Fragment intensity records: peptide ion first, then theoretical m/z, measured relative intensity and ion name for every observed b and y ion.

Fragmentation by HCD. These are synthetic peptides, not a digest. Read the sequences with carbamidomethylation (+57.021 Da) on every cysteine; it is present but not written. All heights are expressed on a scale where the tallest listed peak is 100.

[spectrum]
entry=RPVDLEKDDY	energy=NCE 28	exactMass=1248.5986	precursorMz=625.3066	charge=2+
"m/z (Th)","RelativeIntensity","Annotation"
"182.081","8.8","y1"
"254.161","2.1","b2"
"297.108","8.3","y2"
"353.230","3.3","b3"
"412.135","4.0","y3"
"419.743","2.0","b7^2"
"468.257","28.3","b4"
"477.256","45.0","b8^2"
"534.770","100.0","b9^2"
"540.230","10.9","y4"
"581.341","9.3","b5"
"669.273","3.2","y5"
"710.383","35.7","b6"
"782.357","8.7","y6"
"838.478","22.9","b7"
"897.384","1.3","y7"
"953.505","8.3","b8"
"1068.532","1.9","b9"
"1093.505","4.7","y9"

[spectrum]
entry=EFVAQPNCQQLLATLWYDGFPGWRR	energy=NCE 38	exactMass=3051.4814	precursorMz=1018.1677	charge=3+
"m/z (Th)","RelativeIntensity","Annotation"
"175.119","35.6","y1"
"277.118","100.0","b2"
"331.220","1.9","y2"
"336.190","6.4","y5^2"
"376.187","31.1","b3"
"409.725","0.7","y6^2"
"438.235","22.4","y7^2"
"447.224","7.3","b4"
"495.749","1.5","y8^2"
"517.299","0.7","y3"
"574.321","1.7","y4"
"575.282","0.9","b5"
"577.281","2.9","y9^2"
"670.320","4.0","y10^2"
"671.374","8.8","y5"
"726.862","1.8","y11^2"
"777.386","3.1","y12^2"
"812.905","6.2","y13^2"
"818.442","1.1","y6"
"869.447","6.0","y14^2"
"875.464","62.1","y7"
"925.989","6.4","y15^2"
"990.018","4.2","y16^2"
"990.490","6.3","y8"
"1054.047","2.0","y17^2"
"1153.554","2.2","y9"
"1191.084","4.7","y19^2"
"1239.610","24.0","y20^2"
"1339.158","3.3","y22^2"
"1339.633","7.3","y10"
"1388.693","1.1","y23^2"
"1452.717","1.4","y11"
"1553.765","0.9","y12"
"1624.802","1.0","y13"

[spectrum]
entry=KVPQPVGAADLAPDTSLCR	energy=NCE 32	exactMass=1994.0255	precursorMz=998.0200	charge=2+
"m/z (Th)","RelativeIntensity","Annotation"
"175.119","9.3","y1"
"228.171","6.5","b2"
"448.234","2.6","y3"
"453.282","16.7","b4"
"535.266","3.0","y4"
"636.313","54.9","y5"
"649.403","2.4","b6"
"771.883","98.8","y15^2"
"848.393","88.9","y7"
"884.438","100.0","y17^2"
"919.430","46.9","y8"
"933.973","10.9","y18^2"
"963.526","4.4","b10"
"1032.514","43.8","y9"
"1147.541","28.9","y10"
"1218.578","29.3","y11"
"1289.615","13.6","y12"
"1346.637","44.5","y13"
"1445.705","4.3","y14"
"1542.758","66.9","y15"

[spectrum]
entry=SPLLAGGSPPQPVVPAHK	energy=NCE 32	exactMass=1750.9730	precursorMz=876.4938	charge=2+
"m/z (Th)","RelativeIntensity","Annotation"
"147.113","1.9","y1"
"185.092","19.4","b2"
"284.172","15.4","y2"
"298.176","75.7","b3"
"355.209","3.9","y3"
"411.260","33.5","b4"
"452.262","100.0","y4"
"482.297","23.5","b5"
"486.785","1.0","y9^2"
"535.311","20.7","y10^2"
"539.319","6.2","b6"
"551.330","16.1","y5"
"596.340","8.3","b7"
"635.849","0.4","y13^2"
"650.398","0.5","y6"
"671.367","1.8","y14^2"
"683.372","12.7","b8"
"727.909","2.3","y15^2"
"747.451","34.5","y7"
"780.425","1.6","b9"
"803.441","0.7","b17^2"
"832.978","1.3","y17^2"
"875.510","1.3","y8"
"877.478","7.9","b10"
"972.562","10.5","y9"
"1005.536","3.8","b11"
"1069.615","69.4","y10"
"1156.647","9.5","y11"
"1201.658","1.8","b13"
"1213.669","11.7","y12"
"1270.690","36.1","y13"
"1300.726","3.1","b14"
"1341.727","31.1","y14"
"1454.811","5.5","y15"
"1567.896","2.0","y16"

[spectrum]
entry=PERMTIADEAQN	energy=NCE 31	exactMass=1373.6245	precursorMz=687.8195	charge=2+
"m/z (Th)","RelativeIntensity","Annotation"
"133.061","36.4","y1"
"227.103","3.1","b2"
"261.119","45.6","y2"
"332.156","13.0","y3"
"364.692","5.2","b6^2"
"383.204","9.8","b3"
"400.210","4.6","b7^2"
"457.724","71.0","b8^2"
"461.199","2.3","y4"
"514.244","5.3","b4"
"522.245","95.3","b9^2"
"557.763","53.1","b10^2"
"576.226","2.1","y5"
"615.292","16.8","b5"
"621.793","23.4","b11^2"
"647.263","4.0","y6"
"728.376","46.0","b6"
"799.413","46.7","b7"
"914.440","76.4","b8"
"1043.483","82.3","b9"
"1114.520","100.0","b10"
"1148.536","1.5","y10"
"1242.578","24.9","b11"

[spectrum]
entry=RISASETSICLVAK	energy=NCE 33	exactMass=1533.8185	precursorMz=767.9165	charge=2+
"m/z (Th)","RelativeIntensity","Annotation"
"147.113","52.9","y1"
"218.150","100.0","y2"
"317.218","38.2","y3"
"373.196","14.9","b7^2"
"416.712","8.0","b8^2"
"428.262","5.7","b4"
"430.302","14.1","y4"
"473.254","17.0","b9^2"
"553.269","35.0","b10^2"
"590.333","16.2","y5"
"609.811","13.0","b11^2"
"644.336","18.0","b6"
"659.345","3.6","b12^2"
"745.384","20.9","b7"
"790.449","2.7","y7"
"832.416","43.8","b8"
"891.497","4.5","y8"
"945.500","92.9","b9"
"1105.531","84.3","b10"
"1218.615","74.8","b11"
"1265.641","2.7","y12"
"1317.683","58.7","b12"
"1388.720","36.6","b13"

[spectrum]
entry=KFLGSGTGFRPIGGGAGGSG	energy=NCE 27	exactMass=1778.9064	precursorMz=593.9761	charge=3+
"m/z (Th)","RelativeIntensity","Annotation"
"163.071","28.1","y2"
"220.093","5.0","y3"
"276.171","3.2","b2"
"277.114","2.7","y4"
"348.151","1.4","y5"
"389.255","2.0","b3"
"405.173","0.6","y6"
"446.276","0.7","b4"
"462.194","0.4","y7"
"519.216","1.6","y8"
"526.288","7.2","b10^2"
"533.308","0.7","b5"
"545.275","0.6","y13^2"
"574.814","0.5","b11^2"
"590.330","0.8","b6"
"631.356","8.7","b12^2"
"659.867","3.0","b13^2"
"688.378","6.9","b14^2"
"691.377","0.7","b7"
"716.888","56.2","b15^2"
"729.353","2.3","y10"
"752.407","50.5","b16^2"
"780.918","41.6","b17^2"
"809.428","100.0","b18^2"
"852.944","3.7","b19^2"